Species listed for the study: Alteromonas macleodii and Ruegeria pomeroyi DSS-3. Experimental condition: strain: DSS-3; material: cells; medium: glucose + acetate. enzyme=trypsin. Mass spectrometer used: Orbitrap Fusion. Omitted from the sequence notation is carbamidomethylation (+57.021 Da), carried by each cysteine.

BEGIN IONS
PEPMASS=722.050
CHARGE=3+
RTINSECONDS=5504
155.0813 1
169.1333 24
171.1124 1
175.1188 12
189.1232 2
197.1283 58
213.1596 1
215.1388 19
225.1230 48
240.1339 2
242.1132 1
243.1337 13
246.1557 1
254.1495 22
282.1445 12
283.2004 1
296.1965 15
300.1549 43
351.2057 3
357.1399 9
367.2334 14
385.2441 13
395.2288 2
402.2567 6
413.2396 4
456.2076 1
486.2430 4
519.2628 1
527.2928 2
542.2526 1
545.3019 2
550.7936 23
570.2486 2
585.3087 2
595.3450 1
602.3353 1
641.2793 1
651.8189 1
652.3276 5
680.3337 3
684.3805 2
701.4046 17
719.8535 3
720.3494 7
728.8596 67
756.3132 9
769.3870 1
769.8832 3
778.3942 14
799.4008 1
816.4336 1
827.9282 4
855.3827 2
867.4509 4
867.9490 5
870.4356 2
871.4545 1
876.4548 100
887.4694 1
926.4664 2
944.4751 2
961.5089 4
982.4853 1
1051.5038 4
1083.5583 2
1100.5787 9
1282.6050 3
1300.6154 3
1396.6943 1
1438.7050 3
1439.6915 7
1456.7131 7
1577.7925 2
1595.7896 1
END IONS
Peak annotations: 175.1188: y1, 402.2567: y3, 602.3353: y5, 701.4046: y6, 351.2057: y6++, 816.4336: y7, 887.4694: y8, 1100.5787: y11, 550.7936: y11++, 651.8189: y13++, 680.3337: y14++, 1456.7131: y15, 728.8596: y15++, 778.3942: y16++, 827.9282: y17++, 876.4548: y18++, 961.5089: y20++, 243.1337: b2, 300.1549: b3, 413.2396: b4, 585.3087: y5-NH3, 684.3805: y6-NH3, 799.4008: y7-NH3, 870.4356: y8-NH3, 1083.5583: y11-NH3, 1438.7050: y15-H2O, 1439.6915: y15-NH3, 719.8535: y15-H2O++, 720.3494: y15-NH3++, 769.3870: y16-H2O++, 769.8832: y16-NH3++, 867.4509: y18-H2O++, 867.9490: y18-NH3++, 225.1230: b2-H2O, 282.1445: b3-H2O, 395.2288: b4-H2O, 215.1388: a2, 385.2441: a4, 155.0813: int(PG), 169.1333: int(PV-CO), 171.1124: int(LG), 197.1283: int(PV), 242.1132: int(PGS), 254.1495: int(VPG), 296.1965: int(PVV), 357.1399: int(PGSD), 367.2334: int(GIPV)
Hits:
#1 ELGIPVVPGSDGGVADVAEARR - almost certain, 99%
Mods: none
Theoretical neutral mass: 2163.1284 Da
Matched intensity: 91%
Backbone bonds with an ion: 15 of 21
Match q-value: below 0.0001
Organism: Ruegeria pomeroyi
Order not shown by the fragments: E1-L2, S10-D11, G12-V14, A18-E19, A20-R21